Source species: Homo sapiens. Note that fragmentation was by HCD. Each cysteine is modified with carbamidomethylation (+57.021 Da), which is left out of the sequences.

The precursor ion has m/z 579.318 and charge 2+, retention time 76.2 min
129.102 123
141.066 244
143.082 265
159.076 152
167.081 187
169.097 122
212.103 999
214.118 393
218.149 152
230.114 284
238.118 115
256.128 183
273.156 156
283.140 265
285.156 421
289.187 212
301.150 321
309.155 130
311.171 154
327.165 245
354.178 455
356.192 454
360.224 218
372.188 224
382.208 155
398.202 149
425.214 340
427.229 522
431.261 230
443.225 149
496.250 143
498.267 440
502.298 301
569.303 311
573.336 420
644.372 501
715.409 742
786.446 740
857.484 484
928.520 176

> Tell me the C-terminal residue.
K = lysine.

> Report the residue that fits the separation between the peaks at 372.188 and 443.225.
That is a gap of 71.037, so it matches alanine (A) (residue mass 71.037).

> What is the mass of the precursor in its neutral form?
The expression (m/z − 1.00728) × 2 evaluates to 1156.621 Da.

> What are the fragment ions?
218.149 = y2; 289.187 = y3; 360.224 = y4; 431.261 = y5; 502.298 = y6; 573.336 = y7; 644.372 = y8; 715.409 = y9; 786.446 = y10; 857.484 = y11; 928.520 = y12; 159.076 = b2; 230.114 = b3; 301.150 = b4; 372.188 = b5; 443.225 = b6; 129.102 = y1-H2O; 141.066 = b2-H2O; 212.103 = b3-H2O; 283.140 = b4-H2O; 354.178 = b5-H2O; 425.214 = b6-H2O; 496.250 = b7-H2O; 273.156 = a4; 143.082 = internal-AA; 214.118 = internal-AAA; 285.156 = internal-AAAA

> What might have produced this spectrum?
1. GTAAAAAAAAAAAAK (0.99)

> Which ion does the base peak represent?
m/z 212.103 = b3-H2O; the first 3 residues (GTA), charge 1+ after loss of water.

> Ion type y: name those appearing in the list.
y2, y3, y4, y5, y6, y7, y8, y9, y10, y11 and y12.